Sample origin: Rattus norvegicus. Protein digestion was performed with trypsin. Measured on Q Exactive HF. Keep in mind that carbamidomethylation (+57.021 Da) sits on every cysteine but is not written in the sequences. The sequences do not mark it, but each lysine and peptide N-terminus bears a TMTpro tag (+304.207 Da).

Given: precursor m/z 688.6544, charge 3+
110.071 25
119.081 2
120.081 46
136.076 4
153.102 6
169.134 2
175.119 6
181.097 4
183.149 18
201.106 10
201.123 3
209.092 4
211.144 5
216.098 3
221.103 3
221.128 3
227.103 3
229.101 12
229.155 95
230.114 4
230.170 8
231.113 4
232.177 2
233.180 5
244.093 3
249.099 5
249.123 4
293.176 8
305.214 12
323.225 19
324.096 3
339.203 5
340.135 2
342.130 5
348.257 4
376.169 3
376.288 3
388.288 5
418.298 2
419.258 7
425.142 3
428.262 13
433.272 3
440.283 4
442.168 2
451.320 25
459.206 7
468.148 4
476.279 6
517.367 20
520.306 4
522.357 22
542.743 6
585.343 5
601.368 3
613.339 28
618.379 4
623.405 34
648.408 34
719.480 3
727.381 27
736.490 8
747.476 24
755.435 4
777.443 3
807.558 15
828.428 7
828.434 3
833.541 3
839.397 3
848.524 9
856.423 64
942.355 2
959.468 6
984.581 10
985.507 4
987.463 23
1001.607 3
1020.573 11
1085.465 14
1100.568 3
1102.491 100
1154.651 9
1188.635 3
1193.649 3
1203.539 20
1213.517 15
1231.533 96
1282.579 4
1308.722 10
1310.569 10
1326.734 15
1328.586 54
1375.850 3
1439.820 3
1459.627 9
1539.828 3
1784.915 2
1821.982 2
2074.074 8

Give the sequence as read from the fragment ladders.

With a charge of 3+, the precursor at m/z 688.6544 amounts to 2062.941 Da as a neutral molecule.

b ladder from the N-terminus, baseline proton = 1.007:
b1 419.258: +418.251 = N with the terminal +304.21
b2 476.279: +57.021 = G
b3 613.339: +137.060 = H
b4 727.381: +114.042 = N
b5 856.423: +129.042 = E
b6 987.463: +131.040 = M
b7 1102.491: +115.028 = D
b8 1231.533: +129.042 = E
b9 1328.586: +97.053 = P
b10 1459.627: +131.041 = M
Remaining mass between the last b ion and MH+ - H2O: 586.31 = a gap that this step does not resolve

Sequence with mass gaps: NGHNEMDEPM(586.31 Da).

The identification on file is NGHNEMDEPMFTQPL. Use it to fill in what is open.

FTQPL accounts for the 586.31 gap (calc. 586.311).
Its calculated mass is 2062.941 Da, and the precursor gives 2062.941.

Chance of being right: 99%
Peaks accounted for: 110.071 H immonium; 120.081 F immonium; 201.106 int(PM-CO); 209.092 int(EP-H2O); 211.144 y(2)-H2O; 216.098 int(NE-CO); 221.128 int(FT-CO); 227.103 int(EP); 229.101 int(PM); 229.155 y(2); 230.114 int(TQ); 231.113 int(FT-H2O); 244.093 int(NE); 249.123 int(FT); 305.214 cleaved tag; 339.203 y(3)-H2O; 342.130 int(DEP); 376.169 int(PMF); 419.258 b(1); 476.279 b(2); 542.743 b(7)-H2O(2+); 585.343 a(3); 613.339 b(3); 727.381 b(4); 828.428 a(5); 839.397 b(5)-NH3; 856.423 b(5); 959.468 a(6); 987.463 b(6); 1085.465 b(7)-NH3; 1102.491 b(7); 1203.539 a(8); 1213.517 b(8)-H2O; 1231.533 b(8); 1310.569 b(9)-H2O; 1328.586 b(9); 1459.627 b(10)